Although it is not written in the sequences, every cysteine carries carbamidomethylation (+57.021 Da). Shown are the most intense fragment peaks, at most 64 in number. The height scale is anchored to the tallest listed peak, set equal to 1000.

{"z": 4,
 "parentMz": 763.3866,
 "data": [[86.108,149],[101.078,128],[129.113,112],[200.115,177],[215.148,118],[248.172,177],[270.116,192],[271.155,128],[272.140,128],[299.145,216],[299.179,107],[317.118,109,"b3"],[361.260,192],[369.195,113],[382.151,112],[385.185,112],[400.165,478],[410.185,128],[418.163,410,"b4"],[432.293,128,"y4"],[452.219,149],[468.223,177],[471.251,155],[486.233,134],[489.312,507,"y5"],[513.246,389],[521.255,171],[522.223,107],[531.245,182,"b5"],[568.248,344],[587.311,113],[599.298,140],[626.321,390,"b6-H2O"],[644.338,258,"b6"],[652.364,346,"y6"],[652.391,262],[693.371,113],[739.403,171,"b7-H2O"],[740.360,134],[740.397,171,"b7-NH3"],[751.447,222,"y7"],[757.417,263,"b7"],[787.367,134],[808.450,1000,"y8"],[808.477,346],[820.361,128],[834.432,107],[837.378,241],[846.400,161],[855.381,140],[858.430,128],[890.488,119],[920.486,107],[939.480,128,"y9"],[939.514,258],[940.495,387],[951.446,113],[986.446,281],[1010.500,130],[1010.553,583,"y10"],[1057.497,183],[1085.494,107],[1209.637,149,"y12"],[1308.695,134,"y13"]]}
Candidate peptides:
* DSNTILLPSNPGDVTSMVAQAMGVYGALTK (0.90)
Molecular formula: C131H216N34O45S2; Error: +2.4 ppm; Cleavages seen: 14 of 29; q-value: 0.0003; Protein: Stomatin-like protein 2, mitochondrial (STOML2, Q9UJZ1); Measured neutral mass: 3049.517 Da

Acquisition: The material is from Homo sapiens. Enzymatic digestion was performed using trypsin. Spectrometer: TripleTOF 5600.